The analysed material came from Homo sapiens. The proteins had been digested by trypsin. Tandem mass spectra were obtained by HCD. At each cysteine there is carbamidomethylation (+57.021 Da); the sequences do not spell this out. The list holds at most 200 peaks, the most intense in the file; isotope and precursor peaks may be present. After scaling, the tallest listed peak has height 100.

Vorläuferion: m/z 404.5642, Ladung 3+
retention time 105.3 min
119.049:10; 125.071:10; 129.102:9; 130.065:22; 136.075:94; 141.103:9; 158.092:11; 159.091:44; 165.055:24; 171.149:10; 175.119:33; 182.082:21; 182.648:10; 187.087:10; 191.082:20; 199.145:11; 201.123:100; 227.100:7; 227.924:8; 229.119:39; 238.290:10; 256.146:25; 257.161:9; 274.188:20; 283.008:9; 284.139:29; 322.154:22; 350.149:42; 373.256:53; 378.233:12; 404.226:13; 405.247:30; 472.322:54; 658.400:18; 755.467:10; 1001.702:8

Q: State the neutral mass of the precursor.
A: 1210.671 Da, from (m/z − 1.00728) × 3.

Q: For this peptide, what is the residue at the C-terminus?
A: Arginine, written R.

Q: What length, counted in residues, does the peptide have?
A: 10 residues long.

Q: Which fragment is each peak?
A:
y1 +R 175.12
y2 +V 274.19
y3 +V 373.26
y4 +V 472.32
y5 +W 658.40
y6 +P 755.47
y6^2+ 378.23
b2 +DL 229.12
y1-NH3 158.09
y2-NH3 257.16
a2 201.12
int. VV-CO 171.15
int. VV 199.15
int. PW-CO 256.15
int. PW 284.14
imm. W 159.09

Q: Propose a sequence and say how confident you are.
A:
1. DLVEPWVVVR (confidence 99%)

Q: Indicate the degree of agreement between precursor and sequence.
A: We calculate m/z 404.5643, so the error is -0.2 ppm.

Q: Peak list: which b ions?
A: b2.